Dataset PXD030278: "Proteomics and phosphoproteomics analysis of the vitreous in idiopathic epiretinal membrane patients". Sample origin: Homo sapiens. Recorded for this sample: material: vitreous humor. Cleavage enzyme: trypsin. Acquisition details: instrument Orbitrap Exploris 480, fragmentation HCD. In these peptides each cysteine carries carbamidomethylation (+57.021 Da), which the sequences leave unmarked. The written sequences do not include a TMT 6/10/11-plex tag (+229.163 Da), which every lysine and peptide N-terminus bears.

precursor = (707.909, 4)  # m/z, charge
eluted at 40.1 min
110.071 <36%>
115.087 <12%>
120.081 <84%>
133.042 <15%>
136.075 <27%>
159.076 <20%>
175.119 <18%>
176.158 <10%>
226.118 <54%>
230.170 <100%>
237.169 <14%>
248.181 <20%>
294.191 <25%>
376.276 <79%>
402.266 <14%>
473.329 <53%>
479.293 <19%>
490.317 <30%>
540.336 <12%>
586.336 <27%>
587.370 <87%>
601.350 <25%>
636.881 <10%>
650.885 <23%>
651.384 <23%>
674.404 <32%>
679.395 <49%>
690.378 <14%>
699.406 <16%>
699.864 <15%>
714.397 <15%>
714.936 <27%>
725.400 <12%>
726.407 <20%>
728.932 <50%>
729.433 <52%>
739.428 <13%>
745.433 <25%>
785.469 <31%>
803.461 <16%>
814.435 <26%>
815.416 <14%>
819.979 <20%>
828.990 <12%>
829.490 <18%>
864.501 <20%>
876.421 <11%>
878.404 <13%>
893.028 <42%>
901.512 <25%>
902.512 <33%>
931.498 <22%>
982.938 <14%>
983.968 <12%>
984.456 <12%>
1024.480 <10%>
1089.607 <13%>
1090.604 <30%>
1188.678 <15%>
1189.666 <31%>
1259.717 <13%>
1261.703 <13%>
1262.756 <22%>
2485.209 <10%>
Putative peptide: GQ(deam)PSKPFVGVLSAGIN(deam)AASPNK, probability 95%
Explained intensity: 53%; Bond coverage: 15 of 21; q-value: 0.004; Protein match: Maltose/maltodextrin-binding periplasmic protein (malE, P0AEX9); Protein positions: 278-299; Neutral mass: 2827.607 Da; Residues the ladder does not order: G1-K5, P6-F7, N16-A17
Matched peaks:
110.071 <36%> [none]
115.087 <12%> [none]
120.081 <84%> [imm F]
133.042 <15%> [none]
136.075 <27%> [none]
159.076 <20%> [int. SA]
175.119 <18%> [none]
176.158 <10%> [none]
226.118 <54%> [none]
230.170 <100%> [cleaved tag]
237.169 <14%> [none]
248.181 <20%> [none]
294.191 <25%> [y3^2]
376.276 <79%> [y1]
402.266 <14%> [none]
473.329 <53%> [none]
479.293 <19%> [b5^2]
490.317 <30%> [y2]
540.336 <12%> [none]
586.336 <27%> [none]
587.370 <87%> [y3]
601.350 <25%> [b7^2]
636.881 <10%> [none]
650.885 <23%> [b8^2]
651.384 <23%> [b8^2 13C]
674.404 <32%> [y4]
679.395 <49%> [b9^2]
690.378 <14%> [none]
699.406 <16%> [none]
699.864 <15%> [none]
714.397 <15%> [none]
714.936 <27%> [none]
725.400 <12%> [none]
726.407 <20%> [none]
728.932 <50%> [b10^2]
729.433 <52%> [b10^2 13C]
739.428 <13%> [none]
745.433 <25%> [y5]
785.469 <31%> [b11^2]
803.461 <16%> [none]
814.435 <26%> [none]
815.416 <14%> [none]
819.979 <20%> [b12-18^2]
828.990 <12%> [b12^2]
829.490 <18%> [b12^2 13C]
864.501 <20%> [b13^2]
876.421 <11%> [none]
878.404 <13%> [none]
893.028 <42%> [b14^2]
901.512 <25%> [none]
902.512 <33%> [none]
931.498 <22%> [y7]
982.938 <14%> [none]
983.968 <12%> [none]
984.456 <12%> [none]
1024.480 <10%> [none]
1089.607 <13%> [none]
1090.604 <30%> [none]
1188.678 <15%> [none]
1189.666 <31%> [none]
1259.717 <13%> [none]
1261.703 <13%> [none]
1262.756 <22%> [none]
2485.209 <10%> [none]